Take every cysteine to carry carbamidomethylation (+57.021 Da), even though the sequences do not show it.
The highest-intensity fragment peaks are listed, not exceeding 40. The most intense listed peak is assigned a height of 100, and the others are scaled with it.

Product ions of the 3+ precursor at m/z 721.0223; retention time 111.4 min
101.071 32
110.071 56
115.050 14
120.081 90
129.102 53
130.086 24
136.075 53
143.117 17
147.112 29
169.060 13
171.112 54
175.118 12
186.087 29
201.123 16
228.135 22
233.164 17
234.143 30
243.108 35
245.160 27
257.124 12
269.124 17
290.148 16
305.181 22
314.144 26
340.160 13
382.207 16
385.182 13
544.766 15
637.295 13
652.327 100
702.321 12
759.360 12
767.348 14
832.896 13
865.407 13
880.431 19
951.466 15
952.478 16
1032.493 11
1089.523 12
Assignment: IGGQAAFIDAEHALDPSYASK - very strong, 99%
Molecular formula: C96H145N25O32 | Monoisotopic mass: 2160.0487 Da | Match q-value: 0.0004 | Residues the ladder does not order: I1-G2, Q4-I8, D9-E11, P16-Y18
Peak labels:
m/z 101.071: immonium Q
m/z 110.071: immonium H
m/z 115.050: internal GG
m/z 120.081: immonium F
m/z 129.102: y1-H2O
m/z 130.086: y1-NH3
m/z 136.075: immonium Y
m/z 143.117: a2
m/z 147.112: y1
m/z 171.112: b2
m/z 186.087: internal GQ
m/z 228.135: b3
m/z 234.143: y2
m/z 243.108: internal GGQ
m/z 257.124: internal GQA
m/z 290.148: internal AAF
m/z 305.181: y3
m/z 314.144: internal GGQA
m/z 544.766: y10²⁺
m/z 652.327: y6
m/z 702.321: y13²⁺
m/z 767.348: y7
m/z 880.431: y8
m/z 951.466: y9

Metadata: Digestion: trypsin. Instrument: Q Exactive, HCD.